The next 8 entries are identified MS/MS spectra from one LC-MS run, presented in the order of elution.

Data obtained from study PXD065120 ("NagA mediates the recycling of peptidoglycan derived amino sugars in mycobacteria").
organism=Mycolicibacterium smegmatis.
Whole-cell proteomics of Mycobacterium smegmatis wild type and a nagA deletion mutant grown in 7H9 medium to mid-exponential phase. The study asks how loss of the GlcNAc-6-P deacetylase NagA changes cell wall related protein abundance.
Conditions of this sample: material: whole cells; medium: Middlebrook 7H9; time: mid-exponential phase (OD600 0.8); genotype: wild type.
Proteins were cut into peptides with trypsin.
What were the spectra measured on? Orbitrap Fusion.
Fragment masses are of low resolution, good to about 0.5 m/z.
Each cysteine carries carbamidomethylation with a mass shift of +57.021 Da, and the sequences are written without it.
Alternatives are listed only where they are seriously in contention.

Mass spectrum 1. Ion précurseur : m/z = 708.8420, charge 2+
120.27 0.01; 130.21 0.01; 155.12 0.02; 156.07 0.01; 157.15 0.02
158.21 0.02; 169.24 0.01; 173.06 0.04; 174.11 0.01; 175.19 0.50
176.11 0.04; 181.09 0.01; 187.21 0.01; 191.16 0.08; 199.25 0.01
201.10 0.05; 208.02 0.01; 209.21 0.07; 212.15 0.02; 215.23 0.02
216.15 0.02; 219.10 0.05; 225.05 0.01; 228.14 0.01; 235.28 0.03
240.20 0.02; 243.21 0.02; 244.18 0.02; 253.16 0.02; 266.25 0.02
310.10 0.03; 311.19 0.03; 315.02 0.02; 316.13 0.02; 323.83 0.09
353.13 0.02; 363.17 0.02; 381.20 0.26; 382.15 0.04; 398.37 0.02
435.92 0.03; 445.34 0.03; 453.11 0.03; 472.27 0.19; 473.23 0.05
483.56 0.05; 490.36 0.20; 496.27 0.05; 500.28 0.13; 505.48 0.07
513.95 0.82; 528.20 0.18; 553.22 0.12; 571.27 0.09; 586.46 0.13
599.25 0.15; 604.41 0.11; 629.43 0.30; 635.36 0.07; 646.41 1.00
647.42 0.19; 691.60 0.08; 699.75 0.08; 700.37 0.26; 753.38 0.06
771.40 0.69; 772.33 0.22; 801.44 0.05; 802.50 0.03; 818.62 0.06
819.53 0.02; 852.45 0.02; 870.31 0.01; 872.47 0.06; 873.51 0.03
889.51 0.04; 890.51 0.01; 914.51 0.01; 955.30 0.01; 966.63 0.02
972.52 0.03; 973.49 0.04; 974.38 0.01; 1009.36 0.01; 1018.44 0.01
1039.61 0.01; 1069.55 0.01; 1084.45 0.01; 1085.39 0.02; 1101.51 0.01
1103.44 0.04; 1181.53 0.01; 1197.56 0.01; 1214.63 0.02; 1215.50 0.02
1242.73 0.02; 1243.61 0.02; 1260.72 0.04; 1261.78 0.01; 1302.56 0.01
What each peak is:
175.19 → y1+ +R
646.41 → y5+
381.20 → y6++ +D
889.51 → y8+ +AG
445.34 → y8++
513.95 → y9++ +H
635.36 → y12++ +AGD
219.10 → b2+ +FA
528.20 → b5+ +GDH
599.25 → b6+ +A
771.40 → b8+ +GD
1242.73 → b12+
158.21 → y1-NH3+
629.43 → y5-NH3+
801.44 → y7-NH3+
872.47 → y8-NH3+
201.10 → b2-H2O+
753.38 → b8-H2O+
191.16 → a2+
500.28 → a5+
571.27 → y10++ or a6+
647.42 → y5+ iso1
772.33 → b8+ iso1
802.50 → y7-NH3+ iso1
873.51 → y8-NH3+ iso1
890.51 → y8+ iso1
1243.61 → b12+ iso1
What it could be:
1) FAGDHAGDPAFRR	0.99
Chemical formula: C62H89N21O18
Intensity explained: 65%
Cleavages seen: 8 of 12

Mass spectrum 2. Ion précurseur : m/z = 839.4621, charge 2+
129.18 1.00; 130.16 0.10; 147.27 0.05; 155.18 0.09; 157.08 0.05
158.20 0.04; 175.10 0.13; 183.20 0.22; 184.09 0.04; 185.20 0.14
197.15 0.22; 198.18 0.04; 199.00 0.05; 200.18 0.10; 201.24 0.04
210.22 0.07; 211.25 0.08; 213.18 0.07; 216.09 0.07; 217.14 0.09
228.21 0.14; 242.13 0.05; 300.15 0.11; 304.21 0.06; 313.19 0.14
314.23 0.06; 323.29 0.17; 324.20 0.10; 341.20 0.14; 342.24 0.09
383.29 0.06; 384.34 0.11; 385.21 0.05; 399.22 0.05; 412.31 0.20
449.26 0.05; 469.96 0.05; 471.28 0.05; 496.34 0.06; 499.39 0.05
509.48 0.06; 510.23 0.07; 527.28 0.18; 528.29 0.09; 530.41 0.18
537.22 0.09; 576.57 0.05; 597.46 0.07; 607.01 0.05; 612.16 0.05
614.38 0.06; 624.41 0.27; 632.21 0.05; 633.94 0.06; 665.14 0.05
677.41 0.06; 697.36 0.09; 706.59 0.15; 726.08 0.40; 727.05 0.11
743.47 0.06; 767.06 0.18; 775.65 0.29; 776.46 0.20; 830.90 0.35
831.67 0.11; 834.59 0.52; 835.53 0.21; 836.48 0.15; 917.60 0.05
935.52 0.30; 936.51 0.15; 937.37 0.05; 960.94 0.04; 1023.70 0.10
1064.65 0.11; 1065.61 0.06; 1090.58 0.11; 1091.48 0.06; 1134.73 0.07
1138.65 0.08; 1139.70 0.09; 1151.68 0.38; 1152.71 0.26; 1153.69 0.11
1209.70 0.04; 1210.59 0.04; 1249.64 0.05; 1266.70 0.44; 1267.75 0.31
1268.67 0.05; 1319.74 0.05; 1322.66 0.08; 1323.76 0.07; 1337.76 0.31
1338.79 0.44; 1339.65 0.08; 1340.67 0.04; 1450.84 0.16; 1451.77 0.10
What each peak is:
147.27 → y1+ +K
624.41 → y5+
834.59 → y7+ +PL
935.52 → y8+ +T
1064.65 → y9+ +E
1151.68 → y10+ +S
1266.70 → y11+ +D
633.94 → y11++
1337.76 → y12+ +A
1450.84 → y13+ +L
726.08 → y13++
775.65 → y14++ +V
228.21 → b2+ +KV
341.20 → b3+ +L
412.31 → b4+ +A
527.28 → b5+ +D
614.38 → b6+ +S
743.47 → b7+ +E
129.18 → y1-H2O+
449.26 → y3-NH3+
917.60 → y8-H2O+
1134.73 → y10-NH3+
1249.64 → y11-NH3+
1319.74 → y12-H2O+
210.22 → b2-H2O+
211.25 → b2-NH3+
323.29 → b3-H2O+
509.48 → b5-H2O+
510.23 → b5-NH3+
597.46 → b6-NH3+
200.18 → a2+
313.19 → a3+
384.34 → a4+
499.39 → a5+
830.90 → prec-H2O++
835.53 → y7+ iso1
936.51 → y8+ iso1
1065.61 → y9+ iso1
1152.71 → y10+ iso1
1267.75 → y11+ iso1
1451.77 → y13+ iso1
What it could be:
1) KVLADSETPLSAYRK	0.99
Chemical formula: C74H124N20O24
Intensity explained: 59%
Cleavages seen: 10 of 14

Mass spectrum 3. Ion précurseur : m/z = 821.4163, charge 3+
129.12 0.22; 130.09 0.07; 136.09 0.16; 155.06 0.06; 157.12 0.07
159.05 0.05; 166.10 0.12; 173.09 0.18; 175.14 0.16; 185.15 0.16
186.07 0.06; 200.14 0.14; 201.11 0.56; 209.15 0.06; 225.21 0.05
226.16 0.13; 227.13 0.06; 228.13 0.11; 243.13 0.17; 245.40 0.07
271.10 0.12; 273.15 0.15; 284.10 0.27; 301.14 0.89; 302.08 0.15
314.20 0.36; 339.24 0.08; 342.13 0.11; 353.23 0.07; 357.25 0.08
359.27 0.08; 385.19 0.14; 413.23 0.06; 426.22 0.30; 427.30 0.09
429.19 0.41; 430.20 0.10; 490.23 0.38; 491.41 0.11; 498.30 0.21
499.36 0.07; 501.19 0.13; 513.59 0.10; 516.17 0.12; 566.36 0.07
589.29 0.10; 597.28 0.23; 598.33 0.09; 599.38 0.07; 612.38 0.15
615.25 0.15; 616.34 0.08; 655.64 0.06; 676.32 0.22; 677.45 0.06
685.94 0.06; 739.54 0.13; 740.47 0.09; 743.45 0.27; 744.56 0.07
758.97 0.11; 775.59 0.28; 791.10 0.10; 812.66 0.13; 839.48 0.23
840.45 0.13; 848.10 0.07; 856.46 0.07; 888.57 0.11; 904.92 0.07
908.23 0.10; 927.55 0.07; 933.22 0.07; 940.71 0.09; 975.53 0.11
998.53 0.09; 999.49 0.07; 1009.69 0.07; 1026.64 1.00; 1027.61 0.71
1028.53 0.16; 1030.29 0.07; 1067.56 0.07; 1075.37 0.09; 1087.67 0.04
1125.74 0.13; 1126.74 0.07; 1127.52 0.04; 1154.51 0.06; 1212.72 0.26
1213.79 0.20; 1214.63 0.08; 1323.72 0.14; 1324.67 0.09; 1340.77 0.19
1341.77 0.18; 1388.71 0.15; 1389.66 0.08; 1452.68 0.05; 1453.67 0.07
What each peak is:
175.14 → y1+ +R
490.23 → y4+ +PM[Oxidation]A
589.29 → y5+ +V
676.32 → y6+ +S
839.48 → y7+ +Y
1067.56 → y9+ +DI
1154.51 → y10+ +S
1452.68 → y13+ +PSN
791.10 → y14++ +K
848.10 → y15++ +N
975.53 → y18++ +AAL
1075.37 → y20++ +AQ
201.11 → b2+ +AE
314.20 → b3+ +L
385.19 → b4+ +A
812.66 → b16++
157.12 → y1-H2O+
228.13 → y2-H2O+
566.36 → b6-H2O+
1026.64 → b20-H2O++
173.09 → a2+
357.25 → a4+
136.09 → imm Y
491.41 → y4+ iso1
677.45 → y6+ iso1
840.45 → y7+ iso1
What it could be:
1) AELAQAALNKPSNSDIYSVPM[Oxidation]AR	0.99
Chemical formula: C105H172N30O36S
Intensity explained: 32%
Cleavages seen: 14 of 22

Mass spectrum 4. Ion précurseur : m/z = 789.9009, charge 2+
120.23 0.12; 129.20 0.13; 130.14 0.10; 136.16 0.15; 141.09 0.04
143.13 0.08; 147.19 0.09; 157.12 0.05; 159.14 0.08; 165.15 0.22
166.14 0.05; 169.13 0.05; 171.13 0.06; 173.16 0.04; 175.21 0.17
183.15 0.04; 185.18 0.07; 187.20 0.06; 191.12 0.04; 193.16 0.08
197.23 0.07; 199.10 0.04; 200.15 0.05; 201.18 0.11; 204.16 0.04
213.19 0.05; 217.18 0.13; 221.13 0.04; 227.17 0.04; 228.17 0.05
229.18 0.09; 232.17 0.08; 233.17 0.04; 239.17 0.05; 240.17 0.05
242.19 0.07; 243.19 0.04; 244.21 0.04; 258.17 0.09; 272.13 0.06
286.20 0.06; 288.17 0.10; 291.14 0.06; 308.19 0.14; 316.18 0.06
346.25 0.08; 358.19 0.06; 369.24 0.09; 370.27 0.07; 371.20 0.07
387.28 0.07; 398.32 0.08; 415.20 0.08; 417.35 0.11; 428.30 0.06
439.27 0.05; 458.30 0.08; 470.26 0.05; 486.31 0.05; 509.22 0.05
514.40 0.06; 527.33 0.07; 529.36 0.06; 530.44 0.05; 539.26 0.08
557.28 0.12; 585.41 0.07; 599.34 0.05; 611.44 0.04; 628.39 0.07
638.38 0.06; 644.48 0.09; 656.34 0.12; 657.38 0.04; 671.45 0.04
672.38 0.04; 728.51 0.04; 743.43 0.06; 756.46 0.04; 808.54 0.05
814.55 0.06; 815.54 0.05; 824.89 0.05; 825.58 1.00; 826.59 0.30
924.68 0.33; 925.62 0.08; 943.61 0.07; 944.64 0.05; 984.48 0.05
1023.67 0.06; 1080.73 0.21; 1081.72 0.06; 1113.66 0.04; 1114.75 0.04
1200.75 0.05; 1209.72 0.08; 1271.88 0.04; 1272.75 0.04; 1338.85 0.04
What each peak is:
147.19 → y1+ +K
346.25 → y3+ +AQ
417.35 → y4+ +A
644.48 → y6+ +NI
743.43 → y7+ +V
814.55 → y8+ +A
943.61 → y9+ +E
1113.66 → y11+ +GL
557.28 → y11++
1200.75 → y12+ +S
1271.88 → y13+ +A
308.19 → b2+ +FC
129.20 → y1-H2O+
258.17 → y2-NH3+
944.64 → y9+ iso1
1114.75 → y11+ iso1
What it could be:
1) FCASGLEAVNIAAQK	0.90
Chemical formula: C68H111N19O22S
Intensity explained: 15%
Cleavages seen: 10 of 14

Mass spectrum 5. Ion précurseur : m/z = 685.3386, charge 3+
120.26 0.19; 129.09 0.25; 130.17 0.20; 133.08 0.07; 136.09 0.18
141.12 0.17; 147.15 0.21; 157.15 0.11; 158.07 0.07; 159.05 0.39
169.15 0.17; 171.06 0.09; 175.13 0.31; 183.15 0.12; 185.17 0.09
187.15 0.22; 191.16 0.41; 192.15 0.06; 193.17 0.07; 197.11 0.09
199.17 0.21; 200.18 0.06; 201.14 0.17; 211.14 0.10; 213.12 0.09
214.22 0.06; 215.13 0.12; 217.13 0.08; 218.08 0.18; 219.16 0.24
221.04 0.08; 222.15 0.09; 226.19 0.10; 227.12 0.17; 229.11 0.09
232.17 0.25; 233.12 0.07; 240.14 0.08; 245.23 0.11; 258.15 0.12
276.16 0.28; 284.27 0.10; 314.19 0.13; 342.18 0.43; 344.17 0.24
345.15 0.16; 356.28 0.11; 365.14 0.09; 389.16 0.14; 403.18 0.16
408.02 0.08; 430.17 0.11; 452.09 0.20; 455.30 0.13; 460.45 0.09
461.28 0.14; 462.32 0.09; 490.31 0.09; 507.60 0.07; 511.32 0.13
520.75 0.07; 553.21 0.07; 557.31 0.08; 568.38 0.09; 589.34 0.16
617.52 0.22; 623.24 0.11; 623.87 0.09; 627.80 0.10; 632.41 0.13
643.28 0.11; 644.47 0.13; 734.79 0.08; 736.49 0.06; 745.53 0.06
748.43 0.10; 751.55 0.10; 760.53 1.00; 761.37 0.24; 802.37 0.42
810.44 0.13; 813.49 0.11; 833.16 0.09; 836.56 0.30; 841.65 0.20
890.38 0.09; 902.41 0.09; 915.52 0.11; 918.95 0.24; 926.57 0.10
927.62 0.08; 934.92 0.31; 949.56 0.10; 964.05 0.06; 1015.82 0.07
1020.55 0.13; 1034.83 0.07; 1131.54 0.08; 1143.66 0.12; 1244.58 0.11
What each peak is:
147.15 → y1+ +K
389.16 → y3+ +LE
1020.55 → y9+
568.38 → y10++ +D
760.53 → y14++
507.60 → y14+++
918.95 → y17++ +GCV
219.16 → b2+ +AF
632.41 → b6+
460.45 → b9++ +TDA
129.09 → y1-H2O+
589.34 → y5-H2O+
201.14 → b2-H2O+
191.16 → a2+
258.15 → b3-H2O+ or y2-H2O+
276.16 → y2+ or b3+
What it could be:
1) AFGCVPTDADGRVTAFLEK	0.99
Chemical formula: C90H140N24O29S
Intensity explained: 25%
Cleavages seen: 7 of 18

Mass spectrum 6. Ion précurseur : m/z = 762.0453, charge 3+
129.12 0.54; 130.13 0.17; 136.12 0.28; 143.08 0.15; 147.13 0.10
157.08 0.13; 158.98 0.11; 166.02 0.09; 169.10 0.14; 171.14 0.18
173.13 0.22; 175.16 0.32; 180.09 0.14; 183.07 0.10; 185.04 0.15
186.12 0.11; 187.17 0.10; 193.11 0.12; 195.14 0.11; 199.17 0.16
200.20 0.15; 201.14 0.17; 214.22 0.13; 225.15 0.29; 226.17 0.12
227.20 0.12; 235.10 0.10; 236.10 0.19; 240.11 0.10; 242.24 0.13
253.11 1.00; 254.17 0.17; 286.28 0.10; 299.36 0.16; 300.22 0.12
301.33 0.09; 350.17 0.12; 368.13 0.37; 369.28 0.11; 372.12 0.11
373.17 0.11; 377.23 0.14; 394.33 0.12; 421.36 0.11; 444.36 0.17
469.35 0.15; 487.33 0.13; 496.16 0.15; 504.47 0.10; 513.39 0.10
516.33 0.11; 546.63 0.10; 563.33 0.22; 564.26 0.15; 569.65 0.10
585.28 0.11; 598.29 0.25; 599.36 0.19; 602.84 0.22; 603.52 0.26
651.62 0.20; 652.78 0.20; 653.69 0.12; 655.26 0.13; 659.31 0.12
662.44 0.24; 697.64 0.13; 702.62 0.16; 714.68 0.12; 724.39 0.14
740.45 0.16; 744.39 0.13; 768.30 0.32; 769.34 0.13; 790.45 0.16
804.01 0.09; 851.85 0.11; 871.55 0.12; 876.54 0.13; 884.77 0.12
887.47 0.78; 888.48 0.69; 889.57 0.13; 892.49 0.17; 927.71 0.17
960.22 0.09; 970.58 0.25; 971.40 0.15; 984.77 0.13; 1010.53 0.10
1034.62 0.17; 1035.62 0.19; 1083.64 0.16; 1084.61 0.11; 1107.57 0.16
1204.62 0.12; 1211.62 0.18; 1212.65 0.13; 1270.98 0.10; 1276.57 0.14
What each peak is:
175.16 → y1+ +R
377.23 → y3+ +AM
563.33 → y4+ +W
662.44 → y5+ +V
790.45 → y6+ +Q
887.47 → y7+ +P
444.36 → y7++
1034.62 → y8+ +M[Oxidation]
253.11 → b2+ +DH
368.13 → b3+ +D
598.29 → b5+ +TE
655.26 → b6+ +G
768.30 → b7+ +L
350.17 → b3-H2O+
225.15 → a2+
235.10 → b2-H2O+ or b4++
369.28 → b3+ iso1
769.34 → b7+ iso1
What it could be:
1) DHDTEGLKIQIM[Oxidation]PQVWAMR	0.99
Chemical formula: C99H158N28O30S2
Intensity explained: 29%
Cleavages seen: 12 of 18

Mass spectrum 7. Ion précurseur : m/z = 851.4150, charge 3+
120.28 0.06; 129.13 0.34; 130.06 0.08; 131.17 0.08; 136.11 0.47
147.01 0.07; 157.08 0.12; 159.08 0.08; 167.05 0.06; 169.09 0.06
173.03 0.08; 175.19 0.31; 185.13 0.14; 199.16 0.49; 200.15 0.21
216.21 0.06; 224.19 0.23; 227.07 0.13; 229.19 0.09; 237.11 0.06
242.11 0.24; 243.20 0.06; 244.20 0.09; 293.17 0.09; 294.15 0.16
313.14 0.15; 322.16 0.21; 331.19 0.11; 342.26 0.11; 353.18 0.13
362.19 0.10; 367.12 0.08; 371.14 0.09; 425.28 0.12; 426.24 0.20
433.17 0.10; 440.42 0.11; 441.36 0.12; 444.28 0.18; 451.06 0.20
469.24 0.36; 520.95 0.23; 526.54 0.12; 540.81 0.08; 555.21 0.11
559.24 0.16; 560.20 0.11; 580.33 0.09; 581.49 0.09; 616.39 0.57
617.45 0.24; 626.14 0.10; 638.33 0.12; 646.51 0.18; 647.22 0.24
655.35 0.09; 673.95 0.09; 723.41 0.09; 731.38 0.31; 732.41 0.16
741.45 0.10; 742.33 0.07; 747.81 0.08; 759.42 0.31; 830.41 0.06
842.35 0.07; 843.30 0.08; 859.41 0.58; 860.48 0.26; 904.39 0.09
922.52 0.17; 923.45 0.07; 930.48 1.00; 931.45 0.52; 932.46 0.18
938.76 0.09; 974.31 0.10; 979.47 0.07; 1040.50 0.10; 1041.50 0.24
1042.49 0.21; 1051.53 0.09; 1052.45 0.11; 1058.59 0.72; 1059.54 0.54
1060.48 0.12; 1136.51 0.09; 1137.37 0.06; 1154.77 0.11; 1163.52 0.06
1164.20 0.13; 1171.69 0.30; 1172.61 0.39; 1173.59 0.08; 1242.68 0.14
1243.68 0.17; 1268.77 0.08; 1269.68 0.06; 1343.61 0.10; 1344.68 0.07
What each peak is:
175.19 → y1+ +R
322.16 → y2+ +F
469.24 → y3+ +F
616.39 → y4+ +F
731.38 → y5+ +D
859.41 → y6+ +Q
930.48 → y7+ +A
1058.59 → y8+ +Q
1171.69 → y9+ +I
1242.68 → y10+ +A
1343.61 → y11+ +T
331.19 → b3+ +DSK
444.28 → b4+ +I
559.24 → b5+ +D
759.42 → b7+ +SL
922.52 → b8+ +Y
1051.53 → b9+ +E
526.54 → b9++
747.81 → b14++
842.35 → y6-NH3+
1040.50 → y8-H2O+
1041.50 → y8-NH3+
185.13 → b2-H2O+
313.14 → b3-H2O+
426.24 → b4-H2O+
741.45 → b7-H2O+
120.28 → imm F
136.11 → imm Y
617.45 → y4+ iso1
732.41 → y5+ iso1
860.48 → y6+ iso1
923.45 → b8+ iso1
931.45 → y7+ iso1
1059.54 → y8+ iso1
1344.68 → y11+ iso1
What it could be:
1) DSKIDSLYEGTTAIQAQDFFFR	0.99
Chemical formula: C115H170N28O38
Intensity explained: 53%
Cleavages seen: 17 of 21

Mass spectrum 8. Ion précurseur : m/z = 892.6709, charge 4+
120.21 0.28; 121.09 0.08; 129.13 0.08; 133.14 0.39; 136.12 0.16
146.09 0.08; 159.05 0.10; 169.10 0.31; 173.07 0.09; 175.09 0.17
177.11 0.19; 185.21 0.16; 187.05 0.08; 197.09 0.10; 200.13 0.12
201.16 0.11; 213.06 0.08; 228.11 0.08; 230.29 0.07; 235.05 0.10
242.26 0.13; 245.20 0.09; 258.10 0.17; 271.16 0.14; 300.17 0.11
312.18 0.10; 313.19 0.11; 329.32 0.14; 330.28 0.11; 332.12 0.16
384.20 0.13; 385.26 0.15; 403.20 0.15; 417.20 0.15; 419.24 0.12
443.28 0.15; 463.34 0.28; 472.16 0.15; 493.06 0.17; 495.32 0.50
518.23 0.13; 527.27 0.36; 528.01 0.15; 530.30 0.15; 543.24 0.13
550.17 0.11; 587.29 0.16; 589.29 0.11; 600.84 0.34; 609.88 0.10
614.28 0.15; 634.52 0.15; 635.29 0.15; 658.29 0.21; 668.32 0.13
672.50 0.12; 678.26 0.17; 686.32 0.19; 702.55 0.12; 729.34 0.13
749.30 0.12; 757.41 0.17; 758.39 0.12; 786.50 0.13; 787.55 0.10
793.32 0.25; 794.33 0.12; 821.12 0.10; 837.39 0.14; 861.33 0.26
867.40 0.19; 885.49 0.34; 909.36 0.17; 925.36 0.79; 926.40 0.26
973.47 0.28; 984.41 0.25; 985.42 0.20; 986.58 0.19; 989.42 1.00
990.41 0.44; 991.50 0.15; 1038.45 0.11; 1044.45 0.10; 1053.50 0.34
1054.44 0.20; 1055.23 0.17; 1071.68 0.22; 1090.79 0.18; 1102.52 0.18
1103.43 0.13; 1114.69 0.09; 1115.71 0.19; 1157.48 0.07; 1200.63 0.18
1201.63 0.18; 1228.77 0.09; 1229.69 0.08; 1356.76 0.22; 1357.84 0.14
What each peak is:
213.06 → y2+ +GH
417.20 → y4+ +GM[Oxidation]
678.26 → y7+ +GGM[Oxidation]
793.32 → y8+ +D
989.42 → y10+ +PV
495.32 → y10++
1102.52 → y11+ +I
1201.63 → y12+ +V
258.10 → b3+ +VGT
329.32 → b4+ +A
587.29 → b6+ +EE
686.32 → b7+ +V
757.41 → b8+ +A
885.49 → b10+ +GA
1071.68 → b12+ +VS
1053.50 → b12-H2O+
1200.63 → b13-H2O+
129.13 → a2+
230.29 → a3+
867.40 → b18++ or b10-H2O+
120.21 → imm F
136.12 → imm Y
794.33 → y8+ iso1
990.41 → y10+ iso1
1054.44 → b12-H2O+ iso1
1103.43 → y11+ iso1
What it could be:
1) VGTAEEVAGAVSFLASEDASYIAGAVIPVDGGM[Oxidation]GM[Oxidation]GH	0.90
Chemical formula: C153H239N39O55S2
Intensity explained: 34%
Cleavages seen: 14 of 36